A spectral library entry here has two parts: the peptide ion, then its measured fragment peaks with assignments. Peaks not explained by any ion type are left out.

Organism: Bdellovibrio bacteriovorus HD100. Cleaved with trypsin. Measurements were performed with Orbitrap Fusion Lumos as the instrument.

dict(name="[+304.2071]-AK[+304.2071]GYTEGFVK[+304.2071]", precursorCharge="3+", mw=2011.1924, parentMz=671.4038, moz=np.array([451.3192, 731.9114, 754.4771, 550.3871, 781.4459, 658.3777, 305.2136, 514.8211, 629.8666, 984.5667, 376.2510, 1204.6506, 565.3455, 883.5154, 697.4550, 404.7798, 818.9787, 433.2906, 1462.8160, 348.2557, 1561.8726, 1258.7247, 808.5529, 1028.6368, 1147.6351, 1186.6425, 1315.7393]), RelativeIntensity=np.array([100.0, 63.9, 56.2, 48.5, 44.8, 39.1, 32.6, 31.0, 30.0, 29.3, 28.8, 26.9, 26.4, 24.5, 18.3, 17.2, 16.8, 14.5, 13.8, 11.7, 10.4, 9.2, 8.2, 7.9, 7.7, 6.9, 6.4]), annotation=["y1", "b8(2+)", "y4", "y2", "b9(2+)", "b7(2+)", "cleaved tag", "b4(2+)", "b6(2+)", "y6", "b1", "y8", "b5(2+)", "y5", "y3", "b2(2+)", "y9(2+)", "b3(2+)", "b8", "a1", "b9", "b6", "b2", "b4", "y7", "y8-H2O", "b7"])
Confidence in the match: 99%

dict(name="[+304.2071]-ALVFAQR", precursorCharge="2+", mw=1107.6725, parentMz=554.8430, moz=np.array([588.4020, 735.4698, 489.3343, 806.5073, 376.2504, 286.1502, 733.4341, 521.2813, 357.1870, 504.2556, 374.2145, 305.2138, 620.3472, 303.1760, 348.2556, 560.4047, 707.4731, 603.3242, 347.1705, 545.8374, 461.3374, 716.4067]), RelativeIntensity=np.array([100.0, 61.0, 55.3, 39.7, 33.6, 26.0, 25.5, 17.4, 15.2, 15.1, 13.8, 11.7, 11.3, 10.7, 9.8, 9.2, 8.3, 6.8, 6.0, 5.5, 3.6, 3.1]), annotation=["b3", "b4", "b2", "b5", "b1", "y2-NH3", "y6", "y4", "y3-NH3", "y4-NH3", "y3", "cleaved tag", "y5", "y2", "a1", "a3", "a4", "y5-NH3", "internal FAQ", "parent-H2O(2+)", "a2", "y6-NH3"])
Confidence in the match: 99%

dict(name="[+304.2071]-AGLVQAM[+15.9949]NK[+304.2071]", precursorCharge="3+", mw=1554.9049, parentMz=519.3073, moz=np.array([546.3564, 645.4250, 565.3624, 433.2727, 451.3195, 773.4843, 305.2141, 648.3996, 719.4360, 376.2513, 712.3967, 617.4305, 783.4349, 548.3338, 228.1341, 348.1897, 844.5203, 745.4869, 847.4933, 827.4966, 894.4642]), RelativeIntensity=np.array([100.0, 44.9, 32.1, 29.0, 20.8, 11.6, 11.1, 10.2, 10.1, 6.7, 6.4, 6.2, 5.4, 4.7, 4.0, 3.6, 3.1, 2.7, 1.7, 1.4, 1.4]), annotation=["b3", "b4", "y2", "b2", "y1", "b5", "cleaved tag", "y3-CH4SO", "y4-CH4SO", "b1", "y3", "a4", "y4", "y2-NH3", "internal VQ", "y3-NH3(2+)", "b6", "a5", "y5-CH4SO", "b6-NH3", "y5-NH3"])
Confidence in the match: 99%